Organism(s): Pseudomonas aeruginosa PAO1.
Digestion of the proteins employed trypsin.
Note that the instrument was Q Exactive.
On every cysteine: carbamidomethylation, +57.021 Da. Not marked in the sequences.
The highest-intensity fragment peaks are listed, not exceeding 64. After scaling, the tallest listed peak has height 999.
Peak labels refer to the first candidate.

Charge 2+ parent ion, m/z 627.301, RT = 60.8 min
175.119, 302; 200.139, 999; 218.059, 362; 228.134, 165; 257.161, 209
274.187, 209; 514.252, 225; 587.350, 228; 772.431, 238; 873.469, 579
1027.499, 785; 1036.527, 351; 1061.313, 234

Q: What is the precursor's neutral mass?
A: Mass (neutral) 1252.587 Da, computed as (m/z − 1.00728) × 2.

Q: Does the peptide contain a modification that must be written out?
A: Modifications to report: none.

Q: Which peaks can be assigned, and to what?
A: 175.119 -> y1 | 218.059 -> b2 | 587.350 -> y5 | 772.431 -> y7 | 873.469 -> y8

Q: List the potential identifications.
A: GCYTGQEIVAR
Confidence: 0.99
Lower-ranked matches: nothing close

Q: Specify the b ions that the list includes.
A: b2.

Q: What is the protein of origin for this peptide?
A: Folate-binding protein (PA0759, Q9I5H0), residues 210 to 220.

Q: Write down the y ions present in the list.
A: y1, y5, y7 and y8.

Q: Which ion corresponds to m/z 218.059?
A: m/z 218.059 is due to b2, that is, the first 2 residues (GC), charge 1+.